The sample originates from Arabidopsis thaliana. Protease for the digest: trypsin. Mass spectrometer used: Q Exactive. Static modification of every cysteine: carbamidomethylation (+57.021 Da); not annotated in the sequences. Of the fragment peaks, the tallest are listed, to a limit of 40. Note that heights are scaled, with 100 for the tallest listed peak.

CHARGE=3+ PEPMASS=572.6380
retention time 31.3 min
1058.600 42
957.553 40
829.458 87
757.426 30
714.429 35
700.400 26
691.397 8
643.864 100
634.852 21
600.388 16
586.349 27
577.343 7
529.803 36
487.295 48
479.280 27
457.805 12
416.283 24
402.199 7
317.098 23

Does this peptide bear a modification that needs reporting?
None.

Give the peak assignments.
487.30: y(4)
600.39: y(5)
714.43: y(6)
829.46: y(7)
957.55: y(8)
479.28: y(8)^2
1058.60: y(9)
529.80: y(9)^2
586.35: y(10)^2
643.86: y(11)^2
700.40: y(12)^2
757.43: y(13)^2
577.34: y(10)-H2O^2
634.85: y(11)-H2O^2
691.40: y(12)-H2O^2

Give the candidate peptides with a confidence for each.
SDNIDLTKDNLALQR (prob. 99%)

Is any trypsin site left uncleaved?
Yes; the enzyme missed 1, after K8.